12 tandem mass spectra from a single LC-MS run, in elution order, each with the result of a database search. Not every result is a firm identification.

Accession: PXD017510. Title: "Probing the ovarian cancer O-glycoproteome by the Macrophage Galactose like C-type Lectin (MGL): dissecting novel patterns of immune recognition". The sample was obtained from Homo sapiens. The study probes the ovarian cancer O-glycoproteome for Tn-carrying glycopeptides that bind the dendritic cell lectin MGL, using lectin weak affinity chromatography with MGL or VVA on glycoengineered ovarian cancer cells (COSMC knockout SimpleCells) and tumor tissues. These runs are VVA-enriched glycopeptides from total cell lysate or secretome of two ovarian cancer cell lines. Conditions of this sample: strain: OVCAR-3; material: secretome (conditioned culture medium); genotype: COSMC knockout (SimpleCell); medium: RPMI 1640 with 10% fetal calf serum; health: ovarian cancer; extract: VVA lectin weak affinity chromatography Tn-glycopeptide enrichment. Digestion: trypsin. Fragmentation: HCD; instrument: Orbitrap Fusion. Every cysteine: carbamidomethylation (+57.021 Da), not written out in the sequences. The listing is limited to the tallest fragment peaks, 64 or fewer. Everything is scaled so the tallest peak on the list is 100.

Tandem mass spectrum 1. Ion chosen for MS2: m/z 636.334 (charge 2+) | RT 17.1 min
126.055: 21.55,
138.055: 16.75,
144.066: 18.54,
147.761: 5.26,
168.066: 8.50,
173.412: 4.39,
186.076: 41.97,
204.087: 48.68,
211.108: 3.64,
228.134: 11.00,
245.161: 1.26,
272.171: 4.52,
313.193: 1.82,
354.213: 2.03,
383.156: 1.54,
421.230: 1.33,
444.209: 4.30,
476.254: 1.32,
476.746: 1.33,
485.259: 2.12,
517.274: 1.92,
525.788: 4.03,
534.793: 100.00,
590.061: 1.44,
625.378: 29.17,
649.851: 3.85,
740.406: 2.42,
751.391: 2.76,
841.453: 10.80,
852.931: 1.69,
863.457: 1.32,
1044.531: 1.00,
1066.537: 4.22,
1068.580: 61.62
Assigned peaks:
mz,ion
272.171,y2
625.378,y5
313.193,y5++
740.406,y6
841.453,y7
421.230,y7++
485.259,y8++
228.134,b2
444.209,b4
476.254,y8-H2O++
476.746,y8-NH3++
211.108,b2-NH3
138.055,ox HexNAc fragment
144.066,ox HexNAc fragment
168.066,ox HexNAc-2H2O
186.076,ox HexNAc-H2O
204.087,ox HexNAc
534.793,Y0++
1068.580,Y0
354.213,int(PQK)
Candidates, best first:
#1 VQT[Glycan:O-HexNAc1]DPQKPR (prob. 0.90)
PTMs: O-linked sugar of composition HexNAc1 on T3
Formula: C53H90N16O20
Monoisotopic mass: 1270.6517 Da
Matched intensity: 87%
Cleavages seen: 5 of 8
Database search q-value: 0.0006
Organism: Homo sapiens

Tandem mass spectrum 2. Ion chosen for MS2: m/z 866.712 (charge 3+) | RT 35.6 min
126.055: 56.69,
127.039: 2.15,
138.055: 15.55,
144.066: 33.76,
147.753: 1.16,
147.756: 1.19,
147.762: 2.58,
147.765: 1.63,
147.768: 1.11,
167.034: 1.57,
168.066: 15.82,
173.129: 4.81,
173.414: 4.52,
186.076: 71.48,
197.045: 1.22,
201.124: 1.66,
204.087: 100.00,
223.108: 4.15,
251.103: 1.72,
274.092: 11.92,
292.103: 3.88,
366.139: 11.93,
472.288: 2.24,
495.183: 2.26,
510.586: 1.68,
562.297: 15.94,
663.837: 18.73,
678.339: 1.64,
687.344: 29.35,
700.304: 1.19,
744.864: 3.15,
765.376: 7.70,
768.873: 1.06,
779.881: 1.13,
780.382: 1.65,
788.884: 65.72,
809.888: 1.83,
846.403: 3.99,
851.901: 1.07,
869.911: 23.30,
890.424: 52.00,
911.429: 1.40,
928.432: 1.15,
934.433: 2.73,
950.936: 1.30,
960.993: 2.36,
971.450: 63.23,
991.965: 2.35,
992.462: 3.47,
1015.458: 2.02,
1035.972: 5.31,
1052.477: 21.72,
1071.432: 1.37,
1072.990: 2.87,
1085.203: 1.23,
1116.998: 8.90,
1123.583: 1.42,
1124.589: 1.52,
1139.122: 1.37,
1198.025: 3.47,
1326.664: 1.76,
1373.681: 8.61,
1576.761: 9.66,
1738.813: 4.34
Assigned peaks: -
Candidates, best first: no confident match

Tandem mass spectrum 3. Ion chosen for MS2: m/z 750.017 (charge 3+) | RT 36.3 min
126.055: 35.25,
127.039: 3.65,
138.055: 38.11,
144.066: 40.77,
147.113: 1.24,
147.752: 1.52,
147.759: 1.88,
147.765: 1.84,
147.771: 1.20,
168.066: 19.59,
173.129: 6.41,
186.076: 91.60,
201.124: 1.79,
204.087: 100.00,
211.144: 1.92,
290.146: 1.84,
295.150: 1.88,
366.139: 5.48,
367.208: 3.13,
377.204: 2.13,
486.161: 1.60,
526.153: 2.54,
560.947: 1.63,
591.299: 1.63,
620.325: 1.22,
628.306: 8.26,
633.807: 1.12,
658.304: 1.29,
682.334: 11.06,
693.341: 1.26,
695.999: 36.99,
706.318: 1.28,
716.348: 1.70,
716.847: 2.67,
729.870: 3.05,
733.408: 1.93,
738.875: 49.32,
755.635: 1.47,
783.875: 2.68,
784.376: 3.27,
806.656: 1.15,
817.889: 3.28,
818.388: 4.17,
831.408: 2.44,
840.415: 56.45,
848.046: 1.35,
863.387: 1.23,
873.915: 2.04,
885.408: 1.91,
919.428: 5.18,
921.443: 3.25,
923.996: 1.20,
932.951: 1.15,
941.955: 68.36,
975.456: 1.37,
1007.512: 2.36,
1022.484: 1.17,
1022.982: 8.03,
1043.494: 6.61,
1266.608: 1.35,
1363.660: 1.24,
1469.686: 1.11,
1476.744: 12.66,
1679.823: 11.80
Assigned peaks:
mz,ion
147.113,y1
377.204,y3
620.325,y5
733.408,y6
367.208,y6++
1266.608,y11
633.807,y11++
1363.660,y12
682.334,y12++
211.144,b2
831.408,y7-NH3
138.055,ox HexNAc fragment
144.066,ox HexNAc fragment
168.066,ox HexNAc-2H2O
186.076,ox HexNAc-H2O
204.087,ox HexNAc
366.139,ox HexHexNAc
738.875,Y0++
840.415,Y1++
1476.744,Y0
1679.823,Y1
Candidates, best first:
#1 IPTTSEDIKDTEK plus O-linked sugar of composition HexNAc3Hex1 (+771.291 Da), site not determined (prob. 0.90)

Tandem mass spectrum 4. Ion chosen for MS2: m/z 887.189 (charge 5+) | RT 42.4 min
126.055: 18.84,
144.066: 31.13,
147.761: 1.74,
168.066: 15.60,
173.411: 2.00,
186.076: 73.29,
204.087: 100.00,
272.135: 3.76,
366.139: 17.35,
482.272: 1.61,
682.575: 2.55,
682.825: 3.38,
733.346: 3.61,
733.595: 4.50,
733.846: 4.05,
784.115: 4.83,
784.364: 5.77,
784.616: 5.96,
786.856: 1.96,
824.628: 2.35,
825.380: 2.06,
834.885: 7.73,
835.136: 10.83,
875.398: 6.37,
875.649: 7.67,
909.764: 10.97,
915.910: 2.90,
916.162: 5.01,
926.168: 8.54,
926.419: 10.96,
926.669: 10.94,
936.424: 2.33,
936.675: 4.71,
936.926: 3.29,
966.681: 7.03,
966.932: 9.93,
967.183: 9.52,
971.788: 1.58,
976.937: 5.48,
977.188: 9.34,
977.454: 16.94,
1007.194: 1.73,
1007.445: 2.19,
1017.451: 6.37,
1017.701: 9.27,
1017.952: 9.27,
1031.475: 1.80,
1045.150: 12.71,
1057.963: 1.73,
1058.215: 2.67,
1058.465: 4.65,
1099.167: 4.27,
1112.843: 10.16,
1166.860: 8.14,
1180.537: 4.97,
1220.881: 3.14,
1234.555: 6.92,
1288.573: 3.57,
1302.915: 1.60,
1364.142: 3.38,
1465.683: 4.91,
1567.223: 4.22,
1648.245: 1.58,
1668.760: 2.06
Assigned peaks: -
Candidates, best first: not identified

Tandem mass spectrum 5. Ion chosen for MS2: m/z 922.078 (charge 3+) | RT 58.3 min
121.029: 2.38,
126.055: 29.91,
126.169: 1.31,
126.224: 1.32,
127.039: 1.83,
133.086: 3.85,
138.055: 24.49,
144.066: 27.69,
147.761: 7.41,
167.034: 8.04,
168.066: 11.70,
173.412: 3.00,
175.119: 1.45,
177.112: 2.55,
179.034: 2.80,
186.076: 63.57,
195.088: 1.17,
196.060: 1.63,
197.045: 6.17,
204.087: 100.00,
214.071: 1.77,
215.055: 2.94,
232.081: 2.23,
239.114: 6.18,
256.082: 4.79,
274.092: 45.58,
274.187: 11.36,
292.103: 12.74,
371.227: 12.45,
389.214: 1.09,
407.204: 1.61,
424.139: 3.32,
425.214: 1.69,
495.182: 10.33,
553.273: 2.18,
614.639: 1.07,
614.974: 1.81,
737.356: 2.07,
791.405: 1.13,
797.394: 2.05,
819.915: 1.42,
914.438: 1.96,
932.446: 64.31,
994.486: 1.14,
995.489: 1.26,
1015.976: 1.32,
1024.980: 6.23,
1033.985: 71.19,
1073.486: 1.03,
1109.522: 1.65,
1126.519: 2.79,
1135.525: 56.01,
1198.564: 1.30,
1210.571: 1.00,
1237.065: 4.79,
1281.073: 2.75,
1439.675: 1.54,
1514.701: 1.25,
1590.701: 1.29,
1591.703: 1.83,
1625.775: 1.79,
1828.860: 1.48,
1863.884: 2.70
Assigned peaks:
mz,ion
175.119,y1
274.187,y2
389.214,y3
791.405,y7
1109.522,y11
1210.571,y12
1439.675,y14
1625.775,y16
239.114,b2
425.214,b4
553.273,b5
1073.486,b11
1590.701,b16
407.204,b4-H2O
737.356,b7-H2O
138.055,ox HexNAc fragment
144.066,ox HexNAc fragment
168.066,ox HexNAc-2H2O
186.076,ox HexNAc-H2O
204.087,ox HexNAc
274.092,ox NeuAc-H2O
292.103,ox NeuAc
932.446,Y0++
1033.985,Y1++
1863.884,Y0
1591.703,b16 M+1
Candidates, best first:
#1 HTSVQTTSSGSGPFTDVR with O-linked sugar of composition HexNAc3NeuAc1 (+900.334 Da) (unlocalised) (prob. 0.90)

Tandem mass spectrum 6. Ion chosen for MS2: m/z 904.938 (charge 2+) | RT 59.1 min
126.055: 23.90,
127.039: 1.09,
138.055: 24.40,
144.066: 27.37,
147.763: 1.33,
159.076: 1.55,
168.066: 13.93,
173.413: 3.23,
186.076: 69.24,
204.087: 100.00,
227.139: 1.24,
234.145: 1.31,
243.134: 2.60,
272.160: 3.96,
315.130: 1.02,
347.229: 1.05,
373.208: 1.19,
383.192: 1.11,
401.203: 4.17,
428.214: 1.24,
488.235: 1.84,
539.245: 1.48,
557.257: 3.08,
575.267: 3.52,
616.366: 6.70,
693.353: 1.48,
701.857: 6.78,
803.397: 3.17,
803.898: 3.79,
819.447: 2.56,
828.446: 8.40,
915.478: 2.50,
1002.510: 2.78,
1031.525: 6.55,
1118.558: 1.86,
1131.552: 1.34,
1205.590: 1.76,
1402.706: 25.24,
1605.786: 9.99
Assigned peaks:
mz,ion
234.145,y2
347.229,y3
616.366,y6
828.446,y8
915.478,y9
1002.510,y10
1131.552,y11
159.076,b2
272.160,b3
401.203,b4
488.235,b5
575.267,b6
383.192,b4-H2O
557.257,b6-H2O
373.208,a4
138.055,ox HexNAc fragment
144.066,ox HexNAc fragment
168.066,ox HexNAc-2H2O
186.076,ox HexNAc-H2O
204.087,ox HexNAc
701.857,Y0++
803.397,Y1++
1402.706,Y0
1605.786,Y1
243.134,int(LE)
803.898,Y1++ M+1
Candidates, best first:
#1 SALESSPDPATLSK plus O-linked sugar of composition HexNAc2 (+406.159 Da), site not determined (prob. 0.90)

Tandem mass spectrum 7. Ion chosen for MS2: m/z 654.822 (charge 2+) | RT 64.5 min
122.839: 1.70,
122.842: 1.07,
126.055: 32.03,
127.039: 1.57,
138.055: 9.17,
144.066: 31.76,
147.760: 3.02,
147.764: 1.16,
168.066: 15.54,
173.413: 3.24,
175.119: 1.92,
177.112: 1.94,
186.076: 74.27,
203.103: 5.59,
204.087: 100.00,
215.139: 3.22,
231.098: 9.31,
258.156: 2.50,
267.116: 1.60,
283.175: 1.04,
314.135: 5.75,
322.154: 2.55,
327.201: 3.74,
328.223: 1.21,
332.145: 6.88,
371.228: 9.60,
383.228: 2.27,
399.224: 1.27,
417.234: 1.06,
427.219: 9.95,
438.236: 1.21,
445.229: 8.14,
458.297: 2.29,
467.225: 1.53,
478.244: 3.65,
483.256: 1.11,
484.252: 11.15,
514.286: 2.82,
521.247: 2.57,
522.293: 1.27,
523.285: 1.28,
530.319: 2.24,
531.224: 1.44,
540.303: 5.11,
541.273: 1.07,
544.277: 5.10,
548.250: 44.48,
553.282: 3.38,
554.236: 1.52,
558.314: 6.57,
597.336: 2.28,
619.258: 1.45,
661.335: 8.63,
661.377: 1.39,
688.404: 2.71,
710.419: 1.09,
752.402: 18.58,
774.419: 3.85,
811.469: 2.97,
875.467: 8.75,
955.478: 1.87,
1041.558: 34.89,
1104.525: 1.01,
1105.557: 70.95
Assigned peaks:
mz,ion
175.119,y1
322.154,y2
548.250,y4
661.335,y5
774.419,y6
875.467,y7
438.236,y7++
231.098,b2
332.145,b3
445.229,b4
558.314,b5
258.156,y2-CH4SO
484.252,y4-CH4SO
531.224,y4-NH3
597.336,y5-CH4SO
710.419,y6-CH4SO
811.469,y7-CH4SO
314.135,b3-H2O
427.219,b4-H2O
540.303,b5-H2O
203.103,a2
417.234,a4
530.319,a5
138.055,ox HexNAc fragment
144.066,ox HexNAc fragment
168.066,ox HexNAc-2H2O
186.076,ox HexNAc-H2O
204.087,ox HexNAc
553.282,Y0++
1105.557,Y0
215.139,int(TL)
328.223,int(TLI)
Candidates, best first:
#1 TETLIPEM[Oxidation]R with O-linked sugar of composition HexNAc1 (+203.079 Da); the site is not settled (prob. 0.90)

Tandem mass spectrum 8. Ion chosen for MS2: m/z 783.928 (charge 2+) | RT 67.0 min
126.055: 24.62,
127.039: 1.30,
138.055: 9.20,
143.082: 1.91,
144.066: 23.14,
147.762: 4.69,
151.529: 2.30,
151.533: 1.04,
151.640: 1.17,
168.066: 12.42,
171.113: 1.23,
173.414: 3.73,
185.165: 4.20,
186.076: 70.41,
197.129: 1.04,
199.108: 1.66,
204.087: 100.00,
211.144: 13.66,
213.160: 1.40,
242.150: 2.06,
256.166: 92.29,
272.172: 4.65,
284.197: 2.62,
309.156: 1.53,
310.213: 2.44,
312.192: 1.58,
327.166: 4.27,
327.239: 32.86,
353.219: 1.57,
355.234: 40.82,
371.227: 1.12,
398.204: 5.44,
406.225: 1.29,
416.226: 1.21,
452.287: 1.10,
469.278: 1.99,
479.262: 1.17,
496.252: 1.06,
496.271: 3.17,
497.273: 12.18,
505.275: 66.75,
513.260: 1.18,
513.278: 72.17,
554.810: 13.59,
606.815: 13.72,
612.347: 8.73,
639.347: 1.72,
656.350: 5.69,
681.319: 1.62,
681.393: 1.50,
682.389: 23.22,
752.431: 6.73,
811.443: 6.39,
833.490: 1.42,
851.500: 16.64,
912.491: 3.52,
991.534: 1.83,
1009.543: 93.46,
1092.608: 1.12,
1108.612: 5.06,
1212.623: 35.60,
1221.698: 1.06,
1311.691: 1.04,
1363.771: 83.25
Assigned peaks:
mz,ion
272.172,y2
416.226,y4
513.278,y5
612.347,y6
811.443,y8
406.225,y8++
912.491,y9
1009.543,y10
505.275,y10++
1108.612,y11
554.810,y11++
1221.698,y12
143.082,b2
256.166,b3
355.234,b4
452.287,b5
681.393,b7
752.431,b8
851.500,b9
1092.608,b12
496.252,y5-NH3
991.534,y10-H2O
496.271,y10-H2O++
833.490,b9-H2O
327.239,a4
138.055,ox HexNAc fragment
144.066,ox HexNAc fragment
168.066,ox HexNAc-2H2O
186.076,ox HexNAc-H2O
204.087,ox HexNAc
682.389,Y0++
1363.771,Y0
171.113,int(AV)
185.165,int(LV-CO)
197.129,int(VP)
199.108,int(PT)
213.160,int(LV)
284.197,int(ALV)
309.156,int(PTQ-H2O)
310.213,int(LVP)
327.166,int(PTQ)
398.204,int(PTQA)
497.273,int(PTQAV)
Candidates, best first:
#1 AALVPTQAVPGSPR with O-linked sugar of composition HexNAc1 (+203.079 Da); the site is not settled (prob. 0.90)

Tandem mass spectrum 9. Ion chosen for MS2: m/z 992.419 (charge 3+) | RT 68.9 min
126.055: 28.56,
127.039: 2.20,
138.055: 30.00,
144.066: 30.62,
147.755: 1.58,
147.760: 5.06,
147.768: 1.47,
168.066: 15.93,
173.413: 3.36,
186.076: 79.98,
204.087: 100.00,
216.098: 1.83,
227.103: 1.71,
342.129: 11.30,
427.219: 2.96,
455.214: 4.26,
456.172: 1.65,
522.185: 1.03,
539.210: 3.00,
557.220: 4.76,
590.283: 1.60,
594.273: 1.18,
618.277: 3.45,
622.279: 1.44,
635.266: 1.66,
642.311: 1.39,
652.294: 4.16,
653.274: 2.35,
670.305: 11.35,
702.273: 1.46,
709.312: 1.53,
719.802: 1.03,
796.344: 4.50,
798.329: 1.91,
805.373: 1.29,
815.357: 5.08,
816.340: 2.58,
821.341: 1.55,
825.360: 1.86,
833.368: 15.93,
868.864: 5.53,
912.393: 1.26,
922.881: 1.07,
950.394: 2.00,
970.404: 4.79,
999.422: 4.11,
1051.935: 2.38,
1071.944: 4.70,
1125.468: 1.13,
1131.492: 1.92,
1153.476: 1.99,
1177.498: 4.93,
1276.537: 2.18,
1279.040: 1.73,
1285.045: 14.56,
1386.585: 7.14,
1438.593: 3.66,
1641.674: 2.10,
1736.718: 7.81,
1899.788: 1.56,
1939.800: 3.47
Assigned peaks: -
Candidates, best first: none found

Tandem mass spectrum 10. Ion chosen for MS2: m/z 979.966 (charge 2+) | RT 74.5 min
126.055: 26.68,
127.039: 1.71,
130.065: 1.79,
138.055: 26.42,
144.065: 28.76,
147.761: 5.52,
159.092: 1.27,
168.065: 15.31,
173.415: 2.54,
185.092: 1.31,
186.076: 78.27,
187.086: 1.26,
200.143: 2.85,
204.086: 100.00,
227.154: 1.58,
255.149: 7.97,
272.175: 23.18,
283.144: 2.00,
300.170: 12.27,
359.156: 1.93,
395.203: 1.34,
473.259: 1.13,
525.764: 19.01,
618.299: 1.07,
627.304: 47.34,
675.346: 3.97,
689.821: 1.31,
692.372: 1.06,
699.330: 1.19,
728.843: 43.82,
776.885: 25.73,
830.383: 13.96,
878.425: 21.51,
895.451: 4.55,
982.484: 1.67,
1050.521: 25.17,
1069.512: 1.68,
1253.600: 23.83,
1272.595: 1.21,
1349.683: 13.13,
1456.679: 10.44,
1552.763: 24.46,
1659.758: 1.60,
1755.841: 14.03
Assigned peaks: -
Candidates, best first: no reliable match

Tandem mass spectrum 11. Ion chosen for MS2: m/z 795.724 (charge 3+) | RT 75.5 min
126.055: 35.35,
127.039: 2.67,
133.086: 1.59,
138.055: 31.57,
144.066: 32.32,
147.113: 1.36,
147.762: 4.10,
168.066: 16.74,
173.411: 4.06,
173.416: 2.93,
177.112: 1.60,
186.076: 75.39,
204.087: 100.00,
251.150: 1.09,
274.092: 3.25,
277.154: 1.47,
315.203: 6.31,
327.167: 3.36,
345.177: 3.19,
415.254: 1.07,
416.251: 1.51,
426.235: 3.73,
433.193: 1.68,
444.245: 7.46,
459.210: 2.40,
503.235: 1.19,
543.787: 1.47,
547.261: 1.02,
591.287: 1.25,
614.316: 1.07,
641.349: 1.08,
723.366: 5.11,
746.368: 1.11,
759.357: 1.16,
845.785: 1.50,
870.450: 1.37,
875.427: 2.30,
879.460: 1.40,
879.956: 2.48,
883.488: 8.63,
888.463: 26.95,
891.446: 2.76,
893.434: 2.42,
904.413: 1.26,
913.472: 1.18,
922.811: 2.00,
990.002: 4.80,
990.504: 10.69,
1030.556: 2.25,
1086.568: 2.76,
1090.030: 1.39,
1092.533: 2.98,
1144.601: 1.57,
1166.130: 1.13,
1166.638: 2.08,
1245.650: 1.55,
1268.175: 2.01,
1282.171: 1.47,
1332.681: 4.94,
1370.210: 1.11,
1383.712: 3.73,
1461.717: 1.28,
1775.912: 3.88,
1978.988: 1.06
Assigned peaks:
mz,ion
147.113,y1
315.203,y3
883.488,y8
1030.556,y9
1144.601,y10
1245.650,y11
345.177,b4
444.245,b5
746.368,b8
893.434,b9
1332.681,b13
1461.717,b14
641.349,y6-NH3
327.167,b4-H2O
426.235,b5-H2O
614.316,b7-H2O
875.427,b9-H2O
416.251,a5
138.055,ox HexNAc fragment
144.066,ox HexNAc fragment
168.066,ox HexNAc-2H2O
186.076,ox HexNAc-H2O
204.087,ox HexNAc
888.463,Y0++
990.002,Y1++
1775.912,Y0
1978.988,Y1
990.504,Y1++ M+1
Candidates, best first:
#1 VSGTVSTNFPQTIEPAK, carrying O-linked sugar of composition HexNAc3 (+609.238 Da) at an undetermined site (prob. 0.90)

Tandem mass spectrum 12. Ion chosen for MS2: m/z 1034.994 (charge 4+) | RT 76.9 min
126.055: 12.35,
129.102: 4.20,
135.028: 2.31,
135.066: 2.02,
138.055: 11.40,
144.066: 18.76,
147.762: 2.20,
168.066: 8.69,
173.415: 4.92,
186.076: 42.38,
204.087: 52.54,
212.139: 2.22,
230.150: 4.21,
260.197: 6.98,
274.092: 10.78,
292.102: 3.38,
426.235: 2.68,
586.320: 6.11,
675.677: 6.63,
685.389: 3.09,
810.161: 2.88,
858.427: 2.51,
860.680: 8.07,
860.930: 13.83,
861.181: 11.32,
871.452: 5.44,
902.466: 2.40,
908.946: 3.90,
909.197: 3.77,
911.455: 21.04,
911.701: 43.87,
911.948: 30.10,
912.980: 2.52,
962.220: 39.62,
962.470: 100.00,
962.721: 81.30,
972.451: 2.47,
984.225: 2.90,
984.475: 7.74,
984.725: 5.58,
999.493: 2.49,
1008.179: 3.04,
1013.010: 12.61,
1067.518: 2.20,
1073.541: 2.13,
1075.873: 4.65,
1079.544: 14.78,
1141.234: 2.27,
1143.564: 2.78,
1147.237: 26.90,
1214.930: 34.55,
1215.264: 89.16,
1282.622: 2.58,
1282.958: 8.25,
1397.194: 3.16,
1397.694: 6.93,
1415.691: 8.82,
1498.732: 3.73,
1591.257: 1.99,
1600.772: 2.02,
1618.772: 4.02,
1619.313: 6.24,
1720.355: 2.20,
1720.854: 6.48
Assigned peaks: -
Candidates, best first: no reliable match